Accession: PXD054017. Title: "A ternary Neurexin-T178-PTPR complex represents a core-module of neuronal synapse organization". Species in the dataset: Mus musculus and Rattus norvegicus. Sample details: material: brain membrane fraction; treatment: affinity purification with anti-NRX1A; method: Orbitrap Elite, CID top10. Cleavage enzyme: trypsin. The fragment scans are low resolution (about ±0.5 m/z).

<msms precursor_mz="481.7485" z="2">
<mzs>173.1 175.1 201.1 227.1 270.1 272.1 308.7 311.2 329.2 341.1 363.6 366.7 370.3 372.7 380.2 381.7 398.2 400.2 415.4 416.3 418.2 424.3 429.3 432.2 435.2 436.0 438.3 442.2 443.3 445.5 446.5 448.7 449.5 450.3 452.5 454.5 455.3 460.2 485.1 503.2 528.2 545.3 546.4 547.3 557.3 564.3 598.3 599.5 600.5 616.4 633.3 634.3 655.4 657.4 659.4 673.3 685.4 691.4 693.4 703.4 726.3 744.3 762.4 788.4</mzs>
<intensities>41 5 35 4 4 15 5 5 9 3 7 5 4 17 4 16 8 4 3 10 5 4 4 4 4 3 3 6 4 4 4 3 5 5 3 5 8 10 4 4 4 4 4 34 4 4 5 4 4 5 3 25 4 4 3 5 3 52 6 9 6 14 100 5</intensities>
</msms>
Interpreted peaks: y(8) 762.4; y(7) 691.4; a(2) 173.1; b(2) 201.1; y(5) 547.3; y(6) 634.3; y(8)-H2O++ 372.7; y(8)++ 381.7; b(3) 272.1; y(8)-H2O 744.3; b(5) 416.3; y(4) 460.2; b(4) 329.2; b(5)-H2O 398.2; y(4)-H2O 442.2; y(7)-H2O 673.3; b(9) 788.4; y(1) 175.1; b(4)-H2O 311.2; b(6)-H2O 485.1; b(6) 503.2; a(8) 659.4
Proposed peptides: {"SLAGSSPSTR": "99%"}
Share of listed intensity explained: 70%
Bonds covered: 6 of 9
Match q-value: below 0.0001
Measured neutral mass: 961.482 Da
Stretches of unproven order: S1-L2, P7-T9